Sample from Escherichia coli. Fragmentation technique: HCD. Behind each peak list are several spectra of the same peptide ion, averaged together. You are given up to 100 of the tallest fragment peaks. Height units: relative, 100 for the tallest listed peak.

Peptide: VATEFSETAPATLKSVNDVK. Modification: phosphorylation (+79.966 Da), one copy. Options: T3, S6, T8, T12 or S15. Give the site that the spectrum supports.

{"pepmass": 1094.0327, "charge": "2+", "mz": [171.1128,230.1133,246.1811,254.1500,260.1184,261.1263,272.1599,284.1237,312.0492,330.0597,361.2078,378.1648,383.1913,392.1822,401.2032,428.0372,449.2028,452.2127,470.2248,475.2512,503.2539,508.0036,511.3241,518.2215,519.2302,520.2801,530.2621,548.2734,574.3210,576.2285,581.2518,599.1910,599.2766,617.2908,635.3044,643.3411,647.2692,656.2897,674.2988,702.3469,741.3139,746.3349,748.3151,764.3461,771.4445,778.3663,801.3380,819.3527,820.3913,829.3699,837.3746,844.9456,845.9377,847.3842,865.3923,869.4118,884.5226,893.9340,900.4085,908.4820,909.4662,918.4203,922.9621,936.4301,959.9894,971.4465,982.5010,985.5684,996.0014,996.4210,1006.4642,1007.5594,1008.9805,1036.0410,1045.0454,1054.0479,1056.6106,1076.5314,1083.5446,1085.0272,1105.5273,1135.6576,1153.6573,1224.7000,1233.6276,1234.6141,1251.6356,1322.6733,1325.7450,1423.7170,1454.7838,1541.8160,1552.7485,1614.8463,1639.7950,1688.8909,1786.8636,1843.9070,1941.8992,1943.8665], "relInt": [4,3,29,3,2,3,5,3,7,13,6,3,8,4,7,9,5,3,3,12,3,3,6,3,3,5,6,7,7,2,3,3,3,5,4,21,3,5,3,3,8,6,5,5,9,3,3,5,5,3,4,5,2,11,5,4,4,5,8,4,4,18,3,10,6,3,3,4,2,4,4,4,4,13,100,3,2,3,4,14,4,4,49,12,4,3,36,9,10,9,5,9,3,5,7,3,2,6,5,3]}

It is on S15, making the peptide VATEFSETAPATLKS[Phospho]VNDVK. y6 at 741.3139, y7 at 869.4118 and y8 at 982.5010 can be matched with the modification on S15, but not with it on T12. S15 accounts for b9 at 936.4301, y11 at 1251.6356 and y12 at 1322.6733, which T8 cannot do. The evidence from b9 at 936.4301, y11 at 1251.6356 and y13 at 1423.7170 fits S15 and not S6.

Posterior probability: 0.99
Ions assigned: 171.1128 b2 | 246.1811 y2 | 254.1500 b3-H2O | 272.1599 b3 | 361.2078 y3 | 378.1648 internal-TEF | 383.1913 b4-H2O | 401.2032 b4 | 449.2028 internal-ATEF | 475.2512 y4 | 511.3241 internal-PATLK | 520.2801 a5 | 530.2621 b5-H2O | 548.2734 b5 | 574.3210 y5 | 617.2908 b6-H2O | 635.3044 b6 | 643.3411 y6-H3PO4 | 741.3139 y6 | 746.3349 b7-H2O | 764.3461 b7 | 844.9456 y16-H3PO4++ | 847.3842 b8-H2O | 865.3923 b8 | 869.4118 y7 | 884.5226 y8-H3PO4 | 893.9340 y16++ | 909.4662 y17-H3PO4++ | 918.4203 b9-H2O | 936.4301 b9 | 959.9894 y18-H3PO4++ | 971.4465 b18++ | 982.5010 y8 | 985.5684 y9-H3PO4 | 1008.9805 y18++ | 1045.0454 precursor-H3PO4++ | 1056.6106 y10-H3PO4 | 1083.5446 y9 | 1085.0272 precursor-H2O++ | 1153.6573 y11-H3PO4 | 1224.7000 y12-H3PO4 | 1233.6276 y11-H2O | 1234.6141 y11-NH3 | 1251.6356 y11 | 1322.6733 y12 | 1325.7450 y13-H3PO4 | 1423.7170 y13 | 1454.7838 y14-H3PO4 | 1541.8160 y15-H3PO4 | 1552.7485 y14 | 1614.8463 b16-H3PO4 | 1639.7950 y15 | 1688.8909 y16-H3PO4 | 1786.8636 y16 | 1843.9070 b18-H3PO4 | 1941.8992 b18